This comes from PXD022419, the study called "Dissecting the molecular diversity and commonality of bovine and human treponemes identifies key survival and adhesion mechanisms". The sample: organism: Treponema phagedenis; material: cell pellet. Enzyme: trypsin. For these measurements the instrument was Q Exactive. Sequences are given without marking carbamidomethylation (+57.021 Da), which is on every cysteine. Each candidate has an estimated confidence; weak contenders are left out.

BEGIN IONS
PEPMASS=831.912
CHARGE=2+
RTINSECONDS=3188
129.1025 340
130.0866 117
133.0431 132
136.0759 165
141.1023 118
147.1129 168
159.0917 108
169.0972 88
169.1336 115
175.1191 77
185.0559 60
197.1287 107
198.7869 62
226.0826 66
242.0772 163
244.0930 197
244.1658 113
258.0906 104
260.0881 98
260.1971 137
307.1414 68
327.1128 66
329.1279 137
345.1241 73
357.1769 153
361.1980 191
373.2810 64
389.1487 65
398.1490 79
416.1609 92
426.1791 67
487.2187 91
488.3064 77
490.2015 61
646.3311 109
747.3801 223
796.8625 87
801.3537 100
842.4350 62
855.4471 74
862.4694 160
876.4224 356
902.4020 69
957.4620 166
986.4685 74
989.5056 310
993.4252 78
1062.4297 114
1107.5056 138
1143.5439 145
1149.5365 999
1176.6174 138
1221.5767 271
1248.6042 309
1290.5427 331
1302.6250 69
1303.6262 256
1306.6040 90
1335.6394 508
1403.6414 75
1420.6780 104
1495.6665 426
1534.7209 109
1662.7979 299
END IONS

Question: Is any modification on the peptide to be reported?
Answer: No, none.

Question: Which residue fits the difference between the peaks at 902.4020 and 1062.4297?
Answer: Delta = 160.0277; match: cysteine (C) with carbamidomethylation (residue mass 160.0306).

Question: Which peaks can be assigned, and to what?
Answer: y1 147.1129, y2 260.1971, y3 373.2810, y4 488.3064, y7 862.4694, y9 1176.6174, y11 1420.6780, y12 1534.7209, b4 487.2187, b6 801.3537, b7 902.4020, b8 1062.4297, b10 1290.5427, y1-H2O 129.1025, y1-NH3 130.0866, internal-CID 389.1487, C(cam) immonium 133.0431, W immonium 159.0917

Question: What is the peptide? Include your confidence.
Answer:
#1 KNEDWQTCIDILK | 0.99
Probable co-eluting peptide: APCSVCIETGVEWR [z=2] - b2 169.0972, y1 175.1191, b3 329.1279, y2 361.1980, b4 416.1609, y5 646.3311, y6 747.3801, y7 876.4224, y8 989.5056, y9 1149.5365, y10 1248.6042, y11 1335.6394, y12 1495.6665